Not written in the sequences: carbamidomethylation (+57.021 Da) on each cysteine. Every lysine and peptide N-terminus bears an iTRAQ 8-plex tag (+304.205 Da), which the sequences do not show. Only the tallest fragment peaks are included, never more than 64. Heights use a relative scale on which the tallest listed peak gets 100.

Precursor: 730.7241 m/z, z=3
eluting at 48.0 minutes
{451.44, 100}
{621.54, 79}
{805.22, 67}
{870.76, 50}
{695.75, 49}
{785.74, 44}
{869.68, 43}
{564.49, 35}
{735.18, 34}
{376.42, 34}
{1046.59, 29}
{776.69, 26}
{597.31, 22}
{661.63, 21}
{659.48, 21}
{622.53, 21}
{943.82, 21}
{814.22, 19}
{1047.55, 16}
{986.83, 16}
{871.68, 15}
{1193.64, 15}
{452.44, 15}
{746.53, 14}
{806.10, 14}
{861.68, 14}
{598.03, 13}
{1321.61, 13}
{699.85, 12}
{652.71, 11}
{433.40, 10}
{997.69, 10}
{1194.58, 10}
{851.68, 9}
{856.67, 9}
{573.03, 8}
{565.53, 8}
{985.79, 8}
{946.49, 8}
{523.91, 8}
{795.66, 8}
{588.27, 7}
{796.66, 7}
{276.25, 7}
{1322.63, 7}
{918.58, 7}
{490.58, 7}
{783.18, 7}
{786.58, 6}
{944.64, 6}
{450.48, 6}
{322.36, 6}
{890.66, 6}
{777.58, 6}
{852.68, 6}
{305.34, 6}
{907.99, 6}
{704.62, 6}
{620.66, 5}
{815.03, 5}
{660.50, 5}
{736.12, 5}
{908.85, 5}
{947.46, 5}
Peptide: AGPESDGQFQFTGIK
Confidence in the match: confident, 99%
Observed mass: 2189.150 Da
Fragment annotation:
451.44  y1 +K
564.49  y2 +I
621.54  y3 +G
869.68  y5 +FT
997.69  y6 +Q
573.03  y7 2+ +F
907.99  y14 2+
376.42  b1 +A
433.40  b2 +G
659.48  b4 +PE
746.53  b5 +S
918.58  b7 +DG
1046.59  b8 +Q
523.91  b8 2+
1193.64  b9 +F
597.31  b9 2+
1321.61  b10 +Q
661.63  b10 2+
735.18  b11 2+ +F
785.74  b12 2+ +T
814.22  b13 2+ +G
870.76  b14 2+ +I
704.62  y4-H2O
851.68  y5-H2O
652.71  b10-H2O 2+
776.69  b12-H2O 2+
805.22  b13-H2O 2+
861.68  b14-H2O 2+ or b6
452.44  y1 13C
565.53  y2 13C
622.53  y3 13C
660.50  b4 13C
1047.55  b8 13C
1194.58  b9 13C
1322.63  b10 13C

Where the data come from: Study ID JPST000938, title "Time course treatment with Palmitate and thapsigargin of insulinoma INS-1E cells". The biological source of the sample is Rattus rattus. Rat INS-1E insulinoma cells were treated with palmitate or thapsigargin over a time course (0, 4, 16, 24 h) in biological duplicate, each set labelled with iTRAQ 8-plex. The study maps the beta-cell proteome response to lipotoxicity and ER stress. The sample: material: INS-1E insulinoma cells; strain: INS-1E. Proteins were proteolysed with trypsin. The instrument in this experiment was LTQ Orbitrap Velos; ions were fragmented by CID. Fragment masses are of low resolution, good to about 0.5 m/z.